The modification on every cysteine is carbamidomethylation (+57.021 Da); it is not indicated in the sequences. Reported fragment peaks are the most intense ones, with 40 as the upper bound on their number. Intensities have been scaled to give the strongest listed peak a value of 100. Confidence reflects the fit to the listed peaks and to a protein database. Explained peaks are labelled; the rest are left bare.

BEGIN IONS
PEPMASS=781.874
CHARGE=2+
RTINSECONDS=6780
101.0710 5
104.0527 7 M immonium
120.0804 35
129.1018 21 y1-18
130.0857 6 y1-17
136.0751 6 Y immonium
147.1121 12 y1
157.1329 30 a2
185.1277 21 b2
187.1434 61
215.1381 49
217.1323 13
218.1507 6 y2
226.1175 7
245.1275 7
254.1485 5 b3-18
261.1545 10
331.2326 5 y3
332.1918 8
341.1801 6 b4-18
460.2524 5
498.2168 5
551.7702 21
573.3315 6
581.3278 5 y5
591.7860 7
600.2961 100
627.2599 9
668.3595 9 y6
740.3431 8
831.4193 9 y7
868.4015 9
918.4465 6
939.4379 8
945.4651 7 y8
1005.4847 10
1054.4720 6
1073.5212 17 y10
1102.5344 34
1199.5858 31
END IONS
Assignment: ALSSMGANYSSYLAK - 0.99
Modified residues: none
Molecular formula: C68H107N17O23S
Bonds covered: 9 of 14
Observed mass: 1561.733 Da

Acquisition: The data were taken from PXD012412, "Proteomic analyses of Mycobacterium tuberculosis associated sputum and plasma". Species listed for the study: Mycobacterium tuberculosis and Homo sapiens. Sample conditions: extract: FASP tryptic digest. Peptides were generated by digestion with trypsin. MS2 spectra: HCD, acquired on Q Exactive.